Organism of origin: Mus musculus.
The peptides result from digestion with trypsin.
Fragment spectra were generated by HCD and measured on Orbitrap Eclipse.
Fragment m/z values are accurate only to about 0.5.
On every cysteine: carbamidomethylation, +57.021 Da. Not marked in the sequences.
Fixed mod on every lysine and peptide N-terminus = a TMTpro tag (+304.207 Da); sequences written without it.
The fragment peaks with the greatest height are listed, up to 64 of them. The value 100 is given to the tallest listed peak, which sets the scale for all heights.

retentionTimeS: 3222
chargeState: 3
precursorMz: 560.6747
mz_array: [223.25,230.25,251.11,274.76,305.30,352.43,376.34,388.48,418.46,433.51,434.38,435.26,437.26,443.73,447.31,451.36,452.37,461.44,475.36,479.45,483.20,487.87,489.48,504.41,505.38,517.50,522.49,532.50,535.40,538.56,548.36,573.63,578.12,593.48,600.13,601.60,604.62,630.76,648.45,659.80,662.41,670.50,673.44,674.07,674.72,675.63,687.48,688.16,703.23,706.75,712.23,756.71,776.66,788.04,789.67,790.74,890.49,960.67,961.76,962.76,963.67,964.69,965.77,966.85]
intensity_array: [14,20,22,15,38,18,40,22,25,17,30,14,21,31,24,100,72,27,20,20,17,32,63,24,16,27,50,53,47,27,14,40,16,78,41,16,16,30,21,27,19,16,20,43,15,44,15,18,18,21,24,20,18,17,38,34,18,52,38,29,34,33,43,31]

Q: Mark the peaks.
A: y1 +K at 451.36, y2 +A at 522.49, y3 +A at 593.48, b1 +A at 376.34, b2 +L at 489.48, b3 +W at 675.63, b4 +N at 789.67, b6^2 +NA at 487.87, y2-H2O at 504.41, b7-H2O^2 at 535.40, a2 at 461.44

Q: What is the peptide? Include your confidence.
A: {"ALWNNALAAK": "99%"}

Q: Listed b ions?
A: b1, b2, b3, b4 and b6.

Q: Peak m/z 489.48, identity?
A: You are looking at b2 at m/z 489.48, which corresponds to the first 2 residues (AL), charge 1+.

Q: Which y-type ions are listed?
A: y1, y2 and y3.